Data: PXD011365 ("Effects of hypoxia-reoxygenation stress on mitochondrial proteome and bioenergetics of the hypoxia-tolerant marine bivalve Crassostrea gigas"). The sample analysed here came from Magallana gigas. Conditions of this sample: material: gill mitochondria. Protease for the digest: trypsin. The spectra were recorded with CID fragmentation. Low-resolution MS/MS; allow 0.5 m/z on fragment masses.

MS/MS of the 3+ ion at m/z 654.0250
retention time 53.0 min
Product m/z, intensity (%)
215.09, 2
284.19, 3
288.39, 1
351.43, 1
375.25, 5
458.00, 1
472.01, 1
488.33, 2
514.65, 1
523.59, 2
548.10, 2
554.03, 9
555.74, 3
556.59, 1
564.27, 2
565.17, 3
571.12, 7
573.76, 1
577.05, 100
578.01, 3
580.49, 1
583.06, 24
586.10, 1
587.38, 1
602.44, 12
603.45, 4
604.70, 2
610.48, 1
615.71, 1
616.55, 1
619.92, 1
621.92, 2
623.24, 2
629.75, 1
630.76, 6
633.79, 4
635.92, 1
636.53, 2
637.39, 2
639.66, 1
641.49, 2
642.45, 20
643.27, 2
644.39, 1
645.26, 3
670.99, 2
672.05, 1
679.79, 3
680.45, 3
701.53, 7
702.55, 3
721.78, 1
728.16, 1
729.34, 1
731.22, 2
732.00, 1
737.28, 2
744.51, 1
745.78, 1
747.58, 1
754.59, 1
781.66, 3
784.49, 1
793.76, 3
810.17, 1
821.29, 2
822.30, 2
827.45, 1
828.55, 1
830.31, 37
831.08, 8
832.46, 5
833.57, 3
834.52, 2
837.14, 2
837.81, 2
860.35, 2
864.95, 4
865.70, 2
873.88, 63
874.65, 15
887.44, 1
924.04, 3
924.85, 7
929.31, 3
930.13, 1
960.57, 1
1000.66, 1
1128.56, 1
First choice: ITSPTGSKDLQMVNISLR
Confidence in the match: almost certain, 99%
Mods: none | Formula: C83H146N24O28S | Precursor error: +3.7 ppm | Explained intensity: 62% | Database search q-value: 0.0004 | Taxon: Magallana gigas | Stretches of unproven order: G6-Q11, S16-R18
Identified fragments:
577.05,y16-H2O+++ or y16-NH3+++
873.88,y16++
830.31,y15++
583.06,y16+++
602.44,y5
554.03,y15+++
701.53,y6
832.46,y7
375.25,y3
603.45,y5 isotope
833.57,y7 isotope
679.79,b13++
924.04,y17++
781.66,y14++
284.19,b3-H2O
488.33,y4
731.22,y13++